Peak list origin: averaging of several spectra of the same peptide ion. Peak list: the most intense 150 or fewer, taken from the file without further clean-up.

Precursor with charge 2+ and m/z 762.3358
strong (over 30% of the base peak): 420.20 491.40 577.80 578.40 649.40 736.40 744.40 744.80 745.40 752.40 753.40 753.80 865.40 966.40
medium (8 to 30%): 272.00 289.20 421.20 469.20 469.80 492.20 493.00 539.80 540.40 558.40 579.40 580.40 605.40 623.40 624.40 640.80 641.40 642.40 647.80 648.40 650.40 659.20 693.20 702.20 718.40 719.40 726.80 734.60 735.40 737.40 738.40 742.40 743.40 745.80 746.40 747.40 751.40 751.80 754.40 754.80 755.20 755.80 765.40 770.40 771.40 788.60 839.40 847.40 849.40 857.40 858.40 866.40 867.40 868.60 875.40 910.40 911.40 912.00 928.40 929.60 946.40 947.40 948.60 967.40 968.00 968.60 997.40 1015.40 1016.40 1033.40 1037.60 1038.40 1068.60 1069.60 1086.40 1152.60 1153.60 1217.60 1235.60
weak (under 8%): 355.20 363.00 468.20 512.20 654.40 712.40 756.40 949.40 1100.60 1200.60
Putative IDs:
  ELEDATESASAMNR | 99%
Mods: none | Formula: C59H98N18O27S | Matched intensity: 48% | Bonds covered: 10 of 13 | Residues the ladder does not order: E1-E3, N13-R14
Annotation: 289.20 -> y_2, 355.20 -> b_3-NH3, 420.20 -> y_3, 469.20 -> b_4-H2O, 491.40 -> y_4, 492.20 -> y_4 isotope, 540.40 -> b_5-H2O, 558.40 -> b_5, 578.40 -> y_5, 579.40 -> y_5 isotope, 641.40 -> b_6-H2O or y_12^2+, 649.40 -> y_6, 650.40 -> y_6 isotope, 659.20 -> b_6, 736.40 -> y_7, 737.40 -> y_7 isotope, 753.40 -> precursor-H2O^2+, 770.40 -> b_7-H2O, 771.40 -> b_7-H2O isotope, 857.40 -> b_8-H2O, 865.40 -> y_8, 866.40 -> y_8 isotope, 875.40 -> b_8, 928.40 -> b_9-H2O, 946.40 -> b_9, 947.40 -> b_9 isotope, 966.40 -> y_9, 967.40 -> y_9 isotope, 1015.40 -> b_10-H2O, 1016.40 -> b_10-H2O isotope, 1033.40 -> b_10, 1037.60 -> y_10, 1038.40 -> y_10 isotope, 1086.40 -> b_11-H2O, 1152.60 -> y_11, 1153.60 -> y_11 isotope, 1217.60 -> b_12-H2O, 1235.60 -> b_12

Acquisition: Sample: Danio rerio. Frag. method: CID. Fragment masses are of low resolution, good to about 0.5 m/z.